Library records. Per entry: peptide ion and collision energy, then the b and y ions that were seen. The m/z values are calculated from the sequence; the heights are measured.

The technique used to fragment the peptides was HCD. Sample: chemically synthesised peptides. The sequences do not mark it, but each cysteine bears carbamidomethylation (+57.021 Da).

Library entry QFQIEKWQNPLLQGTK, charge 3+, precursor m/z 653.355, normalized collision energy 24
(147.1128,10.8) "y1+"
(276.1343,29.5) "b2+"
(305.1819,11.5) "y3+"
(378.7343,54.3) "y7++"
(404.1928,11.0) "b3+"
(433.2405,12.9) "y4+"
(435.7558,10.0) "y8++"
(480.7505,3.5) "b7++"
(499.7851,5.0) "y9++"
(517.2769,6.6) "b4+"
(544.7798,4.3) "b8++"
(546.3246,27.7) "y5+"
(601.8013,5.4) "b9++"
(646.3195,5.8) "b5+"
(656.8723,41.8) "y11++"
(659.4086,12.6) "y6+"
(706.8697,3.2) "b11++"
(721.3936,100.0) "y12++"
(756.4614,99.0) "y7+"
(774.4145,3.0) "b6+"
(777.9355,87.7) "y13++"
(841.9648,74.4) "y14++"
(870.5043,41.6) "y8+"
(915.4991,11.1) "y15++"
(960.4938,3.2) "b7+"
(998.5629,7.9) "y9+"
(1088.5524,3.2) "b8+"
(1184.6422,6.2) "y10+"

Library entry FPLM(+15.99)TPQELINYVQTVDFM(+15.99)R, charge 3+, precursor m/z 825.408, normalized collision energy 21
(175.1190,15.0) "y1+"
(456.7158,20.2) "y7++"
(506.2500,20.0) "y8++"
(584.2497,60.8) "y4+"
(587.7817,16.3) "y9++"
(606.2956,11.4) "b5+"
(644.8032,17.2) "y10++"
(683.3181,42.7) "y5+"
(784.3658,66.8) "y6+"
(912.4244,100.0) "y7+"
(960.4495,30.0) "b8+"
(1011.4928,50.3) "y8+"
(1073.5336,44.4) "b9+"
(1115.5477,26.5) "y18++"
(1174.5562,22.6) "y9+"
(1186.6177,27.8) "b10+"
(1288.5990,27.6) "y10+"
(1300.6606,29.3) "b11+"
(1463.7239,15.8) "b12+"

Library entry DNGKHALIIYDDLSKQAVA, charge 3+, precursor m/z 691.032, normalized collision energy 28
(189.1234,19.3) "y2+"
(368.6905,14.8) "b7++"
(416.2322,7.9) "y8++"
(425.2325,45.9) "b8++"
(481.7745,35.4) "b9++"
(516.3140,8.3) "y5+"
(563.3062,15.9) "b10++"
(603.3461,20.9) "y6+"
(620.8196,19.5) "b11++"
(623.2896,6.7) "b6+"
(668.3614,8.8) "y12++"
(678.3331,34.4) "b12++"
(716.4301,7.0) "y7+"
(734.8752,11.6) "b13++"
(736.3737,25.8) "b7+"
(778.3912,14.1) "b14++"
(828.9514,8.8) "y15++"
(831.4570,14.3) "y8+"
(842.4387,15.3) "b15++"
(849.4577,45.1) "b8+"
(906.4680,23.5) "b16++"
(941.9865,100.0) "b17++"
(946.4840,20.5) "y9+"
(962.5418,21.1) "b9+"
(991.5208,10.4) "b18++"
(1109.5474,20.2) "y10+"

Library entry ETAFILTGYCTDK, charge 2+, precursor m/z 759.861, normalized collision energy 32
(147.1128,10.9) "y1+"
(231.0975,10.7) "b2+"
(262.1397,6.6) "y2+"
(302.1347,31.5) "b3+"
(363.1874,15.3) "y3+"
(449.2031,16.3) "b4+"
(523.2181,31.0) "y4+"
(562.2871,5.8) "b5+"
(675.3712,0.8) "b6+"
(686.2814,11.6) "y5+"
(743.3029,50.9) "y6+"
(844.3505,76.8) "y7+"
(957.4346,100.0) "y8+"
(1070.5187,43.6) "y9+"
(1217.5870,16.9) "y10+"
(1288.6241,9.7) "y11+"

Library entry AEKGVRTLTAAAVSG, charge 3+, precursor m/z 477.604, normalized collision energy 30
(163.0713,100.0) "y2+"
(201.0870,9.6) "b2+"
(262.1397,2.8) "y3+"
(329.1819,0.9) "b3+"
(371.7140,1.0) "b7++"
(478.7798,6.9) "b9++"
(514.2984,31.2) "b10++"
(549.8170,90.0) "b11++"
(585.3355,87.0) "b12++"
(634.8697,9.8) "b13++"
(641.3729,2.3) "b6+"
(742.4206,1.6) "b7+"
(855.5047,3.1) "b8+"
(956.5524,1.6) "b9+"
(1027.5895,4.6) "b10+"
(1098.6266,8.2) "b11+"
(1169.6637,27.8) "b12+"

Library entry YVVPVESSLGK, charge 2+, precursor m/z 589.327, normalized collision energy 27
(147.1128,0.4) "y1+"
(263.1390,85.9) "b2+"
(317.2183,0.4) "y3+"
(360.2003,0.5) "y7++"
(362.2074,13.4) "b3+"
(404.2504,1.2) "y4+"
(408.7267,35.4) "y8++"
(458.2609,24.6) "y9++"
(459.2602,0.4) "b4+"
(491.2824,2.8) "y5+"
(620.3250,4.4) "y6+"
(687.3712,0.2) "b6+"
(719.3934,4.2) "y7+"
(816.4462,100.0) "y8+"
(915.5146,25.6) "y9+"
(1014.5830,1.3) "y10+"

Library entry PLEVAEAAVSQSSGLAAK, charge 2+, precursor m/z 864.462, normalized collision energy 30
(147.1128,12.7) "y1+"
(211.1441,68.7) "b2+"
(218.1499,8.6) "y2+"
(289.1870,10.7) "y3+"
(340.1867,100.0) "b3+"
(439.2551,48.5) "b4+"
(459.2926,6.6) "y5+"
(510.2922,20.8) "b5+"
(546.3246,10.2) "y6+"
(633.3566,16.7) "y7+"
(639.3348,19.1) "b6+"
(710.3719,26.6) "b7+"
(761.4152,10.0) "y8+"
(781.4091,24.8) "b8+"
(848.4472,60.6) "y9+"
(880.4775,8.1) "b9+"
(947.5156,32.2) "y10+"
(1018.5527,46.7) "y11+"
(1089.5898,41.9) "y12+"
(1218.6324,39.8) "y13+"
(1289.6696,49.8) "y14+"
(1388.7380,16.7) "y15+"
(1517.7805,16.1) "y16+"

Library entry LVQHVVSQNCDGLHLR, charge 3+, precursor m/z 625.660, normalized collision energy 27
(175.1190,24.6) "y1+"
(213.1346,21.0) "y3++"
(213.1598,38.1) "b2+"
(288.2030,28.8) "y2+"
(298.1874,50.0) "y5++"
(338.7107,4.9) "b6++"
(341.2183,27.4) "b3+"
(355.7008,8.3) "y6++"
(382.2267,3.6) "b7++"
(425.2619,61.5) "y3+"
(435.7162,34.8) "y7++"
(446.2560,7.3) "b8++"
(478.2773,32.0) "b4+"
(492.7376,34.3) "y8++"
(503.2774,18.7) "b9++"
(538.3460,13.0) "y4+"
(556.7669,15.4) "y9++"
(577.3456,56.3) "b5+"
(583.2928,17.6) "b10++"
(595.3674,75.3) "y5+"
(600.2830,68.6) "y10++"
(640.8062,9.8) "b11++"
(649.8171,84.9) "y11++"
(669.3170,4.2) "b12++"
(676.4141,65.7) "b6+"
(699.3513,43.7) "y12++"
(710.3944,86.9) "y6+"
(763.4461,18.2) "b7+"
(767.8808,100.0) "y13++"
(794.3884,16.9) "b14++"
(831.9101,55.6) "y14++"
(850.9305,10.4) "b15++"
(870.4250,49.0) "y7+"
(881.4443,9.2) "y15++"
(891.5047,21.9) "b8+"
(984.4680,43.4) "y8+"
(1005.5476,19.0) "b9+"
(1112.5266,4.0) "y9+"
(1199.5586,13.6) "y10+"
(1280.6052,8.7) "b11+"
(1298.6270,8.4) "y11+"
(1337.6267,4.4) "b12+"
(1450.7107,5.6) "b13+"

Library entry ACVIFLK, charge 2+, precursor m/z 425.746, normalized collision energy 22
(147.1128,7.8) "y1+"
(232.0750,53.9) "b2+"
(260.1969,6.2) "y2+"
(260.6783,0.1) "y4++"
(310.2125,0.3) "y5++"
(331.1435,12.5) "b3+"
(390.2278,35.7) "y6++"
(407.2653,14.6) "y3+"
(444.2275,2.7) "b4+"
(520.3494,33.5) "y4+"
(591.2960,2.8) "b5+"
(619.4178,100.0) "y5+"
(704.3800,1.4) "b6+"
(779.4484,11.8) "y6+"

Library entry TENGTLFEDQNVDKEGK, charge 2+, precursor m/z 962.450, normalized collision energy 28
(147.1128,4.6) "y1+"
(204.1343,37.8) "y2+"
(231.0975,23.2) "b2+"
(333.1768,25.5) "y3+"
(345.1405,8.6) "b3+"
(402.1619,8.3) "b4+"
(461.2718,38.0) "y4+"
(503.2096,13.3) "b5+"
(576.2988,37.7) "y5+"
(616.2937,13.9) "b6+"
(654.8069,6.4) "y11++"
(675.3672,12.2) "y6+"
(711.3490,10.3) "y12++"
(761.8728,10.7) "y13++"
(763.3621,7.3) "b7+"
(789.4101,18.1) "y7+"
(790.3835,31.8) "y14++"
(847.4050,100.0) "y15++"
(860.8867,1.7) "b15++"
(892.4047,6.8) "b8+"
(911.9263,9.6) "y16++"
(917.4687,43.8) "y8+"
(1007.4316,18.2) "b9+"
(1032.4956,40.9) "y9+"
(1135.4902,3.5) "b10+"
(1161.5382,49.3) "y10+"
(1249.5331,1.8) "b11+"
(1308.6067,89.7) "y11+"
(1348.6016,6.5) "b12+"
(1421.6907,34.0) "y12+"
(1463.6285,7.3) "b13+"
(1522.7384,6.7) "y13+"
(1579.7599,5.6) "y14+"
(1693.8027,1.8) "y15+"
(1720.7660,6.0) "b15+"